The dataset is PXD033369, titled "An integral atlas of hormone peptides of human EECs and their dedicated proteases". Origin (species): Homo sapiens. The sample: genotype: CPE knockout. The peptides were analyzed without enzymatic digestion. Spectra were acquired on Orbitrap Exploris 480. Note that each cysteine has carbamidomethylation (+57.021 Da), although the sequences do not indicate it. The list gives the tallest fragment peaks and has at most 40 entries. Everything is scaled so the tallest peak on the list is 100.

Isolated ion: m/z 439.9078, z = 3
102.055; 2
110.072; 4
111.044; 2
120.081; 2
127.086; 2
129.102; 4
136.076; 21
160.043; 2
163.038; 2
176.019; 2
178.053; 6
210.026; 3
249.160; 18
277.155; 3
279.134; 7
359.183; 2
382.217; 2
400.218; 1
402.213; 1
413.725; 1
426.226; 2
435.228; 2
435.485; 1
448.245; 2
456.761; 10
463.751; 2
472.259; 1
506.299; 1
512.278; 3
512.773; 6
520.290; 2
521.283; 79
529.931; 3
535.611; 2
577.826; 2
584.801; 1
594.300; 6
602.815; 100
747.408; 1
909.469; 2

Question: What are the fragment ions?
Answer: {"102.055": "imm(E)", "110.072": "imm(H)", "136.076": "imm(Y)", "249.160": "a2", "277.155": "b2", "279.134": "y2", "400.218": "y6++", "402.213": "y9+++", "448.245": "y7-NH3++", "456.761": "y7++", "512.278": "y8-H2O++", "512.773": "y8-NH3++", "520.290": "b8++", "521.283": "y8++", "594.300": "y9-NH3++", "602.815": "y9++"}

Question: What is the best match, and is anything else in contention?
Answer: LYEIARRHPY (prob. 99%)